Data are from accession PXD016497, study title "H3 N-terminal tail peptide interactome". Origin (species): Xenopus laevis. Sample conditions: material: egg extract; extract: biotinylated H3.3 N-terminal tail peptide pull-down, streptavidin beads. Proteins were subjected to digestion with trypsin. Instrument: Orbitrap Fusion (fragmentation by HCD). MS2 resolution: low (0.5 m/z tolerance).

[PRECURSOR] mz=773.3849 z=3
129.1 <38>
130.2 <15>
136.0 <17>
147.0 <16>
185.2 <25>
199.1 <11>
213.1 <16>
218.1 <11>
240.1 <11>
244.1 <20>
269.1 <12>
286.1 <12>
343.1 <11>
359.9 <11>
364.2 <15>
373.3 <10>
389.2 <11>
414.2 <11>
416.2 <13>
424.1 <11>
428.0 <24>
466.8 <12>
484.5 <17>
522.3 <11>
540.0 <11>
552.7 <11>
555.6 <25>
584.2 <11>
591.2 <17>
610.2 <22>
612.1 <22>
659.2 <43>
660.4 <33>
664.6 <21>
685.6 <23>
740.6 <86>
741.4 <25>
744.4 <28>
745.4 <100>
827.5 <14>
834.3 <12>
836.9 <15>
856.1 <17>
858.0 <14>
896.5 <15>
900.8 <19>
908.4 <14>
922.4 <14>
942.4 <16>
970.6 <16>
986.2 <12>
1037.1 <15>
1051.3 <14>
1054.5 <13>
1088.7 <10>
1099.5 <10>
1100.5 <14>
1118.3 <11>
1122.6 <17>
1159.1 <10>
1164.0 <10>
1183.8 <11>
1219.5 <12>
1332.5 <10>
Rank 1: KAEEIENDGLPAEEQEYLLK
Match probability: 98%
Calculated monoisotopic mass: 2317.1325 Da
Mass error: +0.1 ppm
Intensity explained: 17%
Cleavages seen: 7 of 19
Order not fixed by the main ion series: K1-G9, A12-E13, E14-Q15, E16-Y17
Matched peaks: 129.1 y1-18, 136.0 imm(Y), 147.0 y1, 373.3 y3, 610.2 y10^2, 827.5 b15^2, 922.4 y7, 1051.3 y8 or y18-18^2, 1099.5 b10, 1122.6 y9, 1219.5 y10, 1332.5 y11